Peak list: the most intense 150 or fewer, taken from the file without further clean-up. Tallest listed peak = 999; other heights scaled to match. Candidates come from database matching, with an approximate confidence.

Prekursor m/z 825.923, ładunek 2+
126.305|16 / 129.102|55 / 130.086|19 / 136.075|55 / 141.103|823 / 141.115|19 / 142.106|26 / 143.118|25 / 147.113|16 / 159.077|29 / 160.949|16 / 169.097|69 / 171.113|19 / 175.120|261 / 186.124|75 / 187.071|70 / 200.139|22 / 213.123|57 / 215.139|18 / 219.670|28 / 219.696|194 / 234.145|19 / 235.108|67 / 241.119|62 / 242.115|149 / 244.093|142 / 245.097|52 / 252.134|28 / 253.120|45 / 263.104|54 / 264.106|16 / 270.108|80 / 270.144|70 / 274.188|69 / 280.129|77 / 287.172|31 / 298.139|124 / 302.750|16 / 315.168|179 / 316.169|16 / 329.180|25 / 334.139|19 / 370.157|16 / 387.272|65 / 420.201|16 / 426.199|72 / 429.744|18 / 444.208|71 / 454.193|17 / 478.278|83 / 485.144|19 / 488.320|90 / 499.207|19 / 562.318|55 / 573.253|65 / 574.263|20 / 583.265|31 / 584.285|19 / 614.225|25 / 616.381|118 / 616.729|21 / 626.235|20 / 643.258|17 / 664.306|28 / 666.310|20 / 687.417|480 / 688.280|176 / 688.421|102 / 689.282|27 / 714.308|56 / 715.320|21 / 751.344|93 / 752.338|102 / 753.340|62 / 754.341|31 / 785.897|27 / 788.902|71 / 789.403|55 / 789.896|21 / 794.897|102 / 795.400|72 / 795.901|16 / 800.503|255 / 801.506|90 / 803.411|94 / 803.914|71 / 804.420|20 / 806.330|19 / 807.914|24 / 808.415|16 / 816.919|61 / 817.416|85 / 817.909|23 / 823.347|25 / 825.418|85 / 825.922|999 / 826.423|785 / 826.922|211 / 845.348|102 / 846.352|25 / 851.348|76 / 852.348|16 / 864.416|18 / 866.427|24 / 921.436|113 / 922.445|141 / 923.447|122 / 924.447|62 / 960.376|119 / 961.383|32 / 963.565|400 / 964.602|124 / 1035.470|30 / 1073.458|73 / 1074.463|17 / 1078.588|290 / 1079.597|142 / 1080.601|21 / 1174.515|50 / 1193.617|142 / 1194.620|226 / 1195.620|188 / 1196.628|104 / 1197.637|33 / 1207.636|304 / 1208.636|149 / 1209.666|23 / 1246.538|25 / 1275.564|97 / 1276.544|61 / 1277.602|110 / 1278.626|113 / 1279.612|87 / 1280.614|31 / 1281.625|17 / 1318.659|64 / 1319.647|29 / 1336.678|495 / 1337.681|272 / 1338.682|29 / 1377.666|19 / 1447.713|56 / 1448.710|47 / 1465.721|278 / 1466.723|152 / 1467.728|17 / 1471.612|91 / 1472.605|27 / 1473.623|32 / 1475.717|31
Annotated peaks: 136.075 (imm(Y)), 175.120 (y1), 215.139 (internal TL), 274.188 (y2), 287.172 (a2), 298.139 (b2-NH3), 315.168 (b2), 316.169 (b2+i), 387.272 (y3), 426.199 (b3-H2O), 444.208 (b3), 488.320 (y4), 573.253 (b4), 616.381 (y5), 687.417 (y6), 688.280 (b5), 688.421 (y6+i), 689.282 (b5+i), 800.503 (y7), 801.506 (y7+i), 816.919 (p-H2O(2+)), 817.416 (p-NH3(2+)), 823.347 (a6), 825.922 (p(2+)), 826.423 (p(2+)+i), 826.922 (p(2+)+2i), 851.348 (b6), 852.348 (b6+i), 963.565 (y8), 1035.470 (b8), 1078.588 (y9), 1079.597 (y9+i), 1080.601 (y9+2i), 1207.636 (y10), 1208.636 (y10+i), 1318.659 (y11-H2O), 1336.678 (y11), 1337.681 (y11+i), 1338.682 (y11+2i), 1377.666 (b11), 1447.713 (y12-H2O), 1448.710 (y12-H2O+i), 1465.721 (y12), 1466.723 (y12+i), 1467.728 (y12+2i)
Putative peptide: K[+57.0215]EEEDYIAQTLVR 0.60; or [+57.0215]-KEEEDYIAQTLVR 0.30
Too few site-determining ions to place the modification firmly.
Source protein: Paramyosin, short form (Prm, P35416)

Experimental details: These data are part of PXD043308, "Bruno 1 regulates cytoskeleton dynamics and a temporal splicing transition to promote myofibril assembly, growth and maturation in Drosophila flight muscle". The sample was sourced from Drosophila melanogaster. Conditions of this sample: material: flight muscle. Proteolytic enzyme: trypsin. Mass spectrometer: Q Exactive HF. Fragmentation method: HCD.